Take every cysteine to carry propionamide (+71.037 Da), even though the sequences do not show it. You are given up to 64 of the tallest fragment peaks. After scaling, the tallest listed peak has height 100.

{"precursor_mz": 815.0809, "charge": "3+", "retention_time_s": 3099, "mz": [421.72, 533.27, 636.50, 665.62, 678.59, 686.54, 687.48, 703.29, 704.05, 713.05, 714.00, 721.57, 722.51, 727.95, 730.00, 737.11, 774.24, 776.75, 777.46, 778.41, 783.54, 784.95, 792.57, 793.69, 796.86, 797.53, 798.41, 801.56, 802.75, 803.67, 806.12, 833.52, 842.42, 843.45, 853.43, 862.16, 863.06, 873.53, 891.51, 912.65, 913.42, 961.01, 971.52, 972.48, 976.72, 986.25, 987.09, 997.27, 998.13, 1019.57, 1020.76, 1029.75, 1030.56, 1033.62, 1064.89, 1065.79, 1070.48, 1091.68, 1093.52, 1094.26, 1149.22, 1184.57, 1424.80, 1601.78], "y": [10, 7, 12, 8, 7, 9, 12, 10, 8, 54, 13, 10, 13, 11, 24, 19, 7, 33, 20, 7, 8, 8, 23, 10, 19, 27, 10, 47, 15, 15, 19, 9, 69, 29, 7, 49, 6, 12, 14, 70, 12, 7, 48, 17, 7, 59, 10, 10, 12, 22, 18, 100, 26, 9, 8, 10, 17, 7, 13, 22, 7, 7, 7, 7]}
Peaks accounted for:
533.27: y5
842.42: y8 +PIV
421.72: y8 2+
971.52: y9 +E
1070.48: y10 +V
1424.80: y14
713.05: y14 2+
776.75: y15 2+ +K
833.52: y16 2+ +L
862.16: y17 2+ +G
912.65: y18 2+ +T
986.25: y19 2+ +F
1029.75: y20 2+ +S
1064.89: y21 2+ +A
1093.52: y22 2+ +G
891.51: b10
1019.57: b11 +K
687.48: b15 2+
737.11: b16 2+ +V
1601.78: b17 +E
801.56: b17 2+
1091.68: b23 2+
703.29: b8-H2O
873.53: b10-H2O
678.59: b15-H2O 2+
727.95: b16-H2O 2+
792.57: b17-H2O 2+
843.45: y8 isotope
972.48: y9 isotope
1020.76: b11 isotope
Interpretation: AGEGASFTGLKPAGEVEPIVAEADK
Chance of being right: 99%
PTMs: none; Formula: C107H171N27O38; Bonds covered: 14 of 24; Observed mass: 2442.221 Da

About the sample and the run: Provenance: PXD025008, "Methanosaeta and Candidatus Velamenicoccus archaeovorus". Proteins were digested with trypsin. The instrument was LTQ Orbitrap Velos, and the fragmentation method was CID. MS2 resolution: low (0.5 m/z tolerance).